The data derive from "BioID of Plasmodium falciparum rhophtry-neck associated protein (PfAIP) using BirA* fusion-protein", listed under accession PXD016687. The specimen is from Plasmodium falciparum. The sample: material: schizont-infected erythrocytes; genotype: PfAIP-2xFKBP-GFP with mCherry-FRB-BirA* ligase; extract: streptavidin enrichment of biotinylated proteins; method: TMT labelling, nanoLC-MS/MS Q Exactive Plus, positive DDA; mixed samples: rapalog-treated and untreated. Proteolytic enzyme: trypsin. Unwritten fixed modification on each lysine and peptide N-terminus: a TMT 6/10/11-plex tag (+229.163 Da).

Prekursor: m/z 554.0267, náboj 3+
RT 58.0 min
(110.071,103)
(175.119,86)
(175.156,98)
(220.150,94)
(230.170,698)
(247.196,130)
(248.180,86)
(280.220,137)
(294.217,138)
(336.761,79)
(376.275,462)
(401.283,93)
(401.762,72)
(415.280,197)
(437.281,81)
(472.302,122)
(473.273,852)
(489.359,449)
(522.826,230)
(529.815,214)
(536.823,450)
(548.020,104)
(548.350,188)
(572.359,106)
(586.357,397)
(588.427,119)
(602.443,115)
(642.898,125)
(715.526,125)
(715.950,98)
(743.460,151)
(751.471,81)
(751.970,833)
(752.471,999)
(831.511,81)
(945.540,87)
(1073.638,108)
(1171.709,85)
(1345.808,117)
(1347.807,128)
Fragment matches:
m/z 230.170: intact tag
m/z 294.217: b1++
m/z 376.275: y1+
m/z 415.280: b3++
m/z 472.302: b4++
m/z 489.359: y2+
m/z 536.823: b5++
m/z 548.020: precursor-H2O+++
m/z 548.350: precursor-NH3+++
m/z 586.357: b6++
m/z 588.427: y3+
m/z 642.898: b7++
m/z 831.511: y5+
m/z 1073.638: y7+
m/z 1171.709: b6+
Ranking:
1. KLENEVLK | 0.95
Formula: C67[13C]12H137N14[15N]3O20
Precursor error: +2.6 ppm
Explained intensity: 42%
From protein: Aminopeptidase N (M1AAP, O96935)
Protein's organism: Plasmodium falciparum
Measured neutral mass: 1659.058 Da